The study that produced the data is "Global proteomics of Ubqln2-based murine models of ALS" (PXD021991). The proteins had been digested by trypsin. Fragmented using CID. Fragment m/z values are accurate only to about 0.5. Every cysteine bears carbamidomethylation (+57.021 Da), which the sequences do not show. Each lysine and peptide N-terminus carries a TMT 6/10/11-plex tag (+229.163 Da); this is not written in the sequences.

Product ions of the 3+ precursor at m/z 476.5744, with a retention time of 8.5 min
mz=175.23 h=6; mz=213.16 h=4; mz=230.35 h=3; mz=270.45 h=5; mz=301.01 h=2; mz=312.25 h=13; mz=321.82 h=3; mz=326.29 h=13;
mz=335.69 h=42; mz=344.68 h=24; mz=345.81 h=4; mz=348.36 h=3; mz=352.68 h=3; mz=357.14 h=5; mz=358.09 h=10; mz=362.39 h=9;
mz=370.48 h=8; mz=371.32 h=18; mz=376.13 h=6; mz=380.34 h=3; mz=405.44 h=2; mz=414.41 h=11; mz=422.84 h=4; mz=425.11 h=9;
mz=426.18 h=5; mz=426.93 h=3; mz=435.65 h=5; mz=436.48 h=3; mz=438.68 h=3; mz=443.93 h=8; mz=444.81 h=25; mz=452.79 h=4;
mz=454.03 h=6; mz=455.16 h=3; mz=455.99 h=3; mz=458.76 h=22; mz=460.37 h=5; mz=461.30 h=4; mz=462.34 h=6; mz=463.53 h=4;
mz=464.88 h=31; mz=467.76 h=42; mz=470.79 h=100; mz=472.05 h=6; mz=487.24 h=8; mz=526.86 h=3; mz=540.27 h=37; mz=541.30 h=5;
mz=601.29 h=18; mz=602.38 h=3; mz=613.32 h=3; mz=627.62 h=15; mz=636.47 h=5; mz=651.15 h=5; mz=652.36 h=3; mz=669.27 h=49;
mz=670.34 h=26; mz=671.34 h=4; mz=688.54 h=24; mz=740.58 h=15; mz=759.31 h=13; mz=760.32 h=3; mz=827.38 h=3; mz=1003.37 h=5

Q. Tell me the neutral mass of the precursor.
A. With 1.00728 as the proton mass, (m/z − 1.00728) × 3 = 1426.701 Da.

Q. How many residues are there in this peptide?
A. It contains 10 residues.

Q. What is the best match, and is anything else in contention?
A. QENSAEDLHR [very high]

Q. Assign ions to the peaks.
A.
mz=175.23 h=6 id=y1; mz=213.16 h=4 id=unknown; mz=230.35 h=3 id=unknown; mz=270.45 h=5 id=unknown; mz=301.01 h=2 id=unknown; mz=312.25 h=13 id=y2; mz=321.82 h=3 id=unknown; mz=326.29 h=13 id=y5-H2O++;
mz=335.69 h=42 id=unknown; mz=344.68 h=24 id=b4++; mz=345.81 h=4 id=unknown; mz=348.36 h=3 id=unknown; mz=352.68 h=3 id=unknown; mz=357.14 h=5 id=unknown; mz=358.09 h=10 id=b1; mz=362.39 h=9 id=unknown;
mz=370.48 h=8 id=unknown; mz=371.32 h=18 id=unknown; mz=376.13 h=6 id=unknown; mz=380.34 h=3 id=b5++; mz=405.44 h=2 id=unknown; mz=414.41 h=11 id=y7++; mz=422.84 h=4 id=unknown; mz=425.11 h=9 id=y3;
mz=426.18 h=5 id=unknown; mz=426.93 h=3 id=unknown; mz=435.65 h=5 id=unknown; mz=436.48 h=3 id=unknown; mz=438.68 h=3 id=unknown; mz=443.93 h=8 id=unknown; mz=444.81 h=25 id=b6++; mz=452.79 h=4 id=unknown;
mz=454.03 h=6 id=unknown; mz=455.16 h=3 id=unknown; mz=455.99 h=3 id=unknown; mz=458.76 h=22 id=unknown; mz=460.37 h=5 id=unknown; mz=461.30 h=4 id=unknown; mz=462.34 h=6 id=unknown; mz=463.53 h=4 id=unknown;
mz=464.88 h=31 id=unknown; mz=467.76 h=42 id=unknown; mz=470.79 h=100 id=precursor-H2O+++; mz=472.05 h=6 id=unknown; mz=487.24 h=8 id=b2; mz=526.86 h=3 id=unknown; mz=540.27 h=37 id=y4; mz=541.30 h=5 id=y4 13C;
mz=601.29 h=18 id=b3; mz=602.38 h=3 id=b3 13C; mz=613.32 h=3 id=unknown; mz=627.62 h=15 id=b9++; mz=636.47 h=5 id=unknown; mz=651.15 h=5 id=unknown; mz=652.36 h=3 id=unknown; mz=669.27 h=49 id=y5;
mz=670.34 h=26 id=unknown; mz=671.34 h=4 id=unknown; mz=688.54 h=24 id=b4; mz=740.58 h=15 id=y6; mz=759.31 h=13 id=b5; mz=760.32 h=3 id=b5 13C; mz=827.38 h=3 id=y7; mz=1003.37 h=5 id=b7

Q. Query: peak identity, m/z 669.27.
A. The identity of the m/z 669.27 peak is y5: the last 5 residues (EDLHR), charge 1+.

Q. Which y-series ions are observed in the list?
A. y1, y2, y3, y4, y5, y6 and y7.

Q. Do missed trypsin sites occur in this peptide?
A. None present.